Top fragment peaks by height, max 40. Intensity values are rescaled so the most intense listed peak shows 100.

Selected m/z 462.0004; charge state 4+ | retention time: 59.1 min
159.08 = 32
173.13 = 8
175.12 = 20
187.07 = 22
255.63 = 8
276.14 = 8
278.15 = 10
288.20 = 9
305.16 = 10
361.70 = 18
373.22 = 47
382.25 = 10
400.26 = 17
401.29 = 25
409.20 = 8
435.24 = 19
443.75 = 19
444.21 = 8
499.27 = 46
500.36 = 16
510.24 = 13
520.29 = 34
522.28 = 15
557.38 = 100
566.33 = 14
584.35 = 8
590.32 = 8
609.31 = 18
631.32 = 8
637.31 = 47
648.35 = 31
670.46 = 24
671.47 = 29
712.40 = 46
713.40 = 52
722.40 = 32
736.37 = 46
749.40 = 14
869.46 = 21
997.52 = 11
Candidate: TRHDVLFQVTQFPTR - firm, 99%
Calculated mass: 1843.9693 Da
Matched intensity: 38%
Bonds covered: 10 of 14
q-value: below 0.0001
Precursor neutral mass: 1843.972 Da
Order not fixed by the main ion series: T1-D4, P13-T14
Peak assignments:
175.12 → y1
373.22 → y3
520.29 → y4
648.35 → y5
749.40 → y6
510.24 → b4
255.63 → b4++
609.31 → b5
305.16 → b5++
722.40 → b6
361.70 → b6++
869.46 → b7
435.24 → b7++
997.52 → b8
499.27 → b8++
631.32 → y5-NH3
590.32 → b10-H2O++
Looks chimeric with: DAVDLMMK/2 at m/z 461.72, with b2 187.07, y2 278.15, y3 409.20, y4 522.28, y5 637.31, y6 736.37

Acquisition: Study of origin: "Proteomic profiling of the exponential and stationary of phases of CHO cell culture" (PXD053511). The sample derives from Cricetulus griseus. Experimental condition: strain: CHO-K1GS (non-antibody producing); material: cell pellet; medium: CD FortiCHO with 4 mM L-glutamine; treatment: cycloheximide before harvest; dose: 100 µg/ml for 5 min; time: 96 h (exponential phase). Proteolysis was carried out with trypsin. Fragmentation by HCD; spectra measured on Orbitrap Eclipse.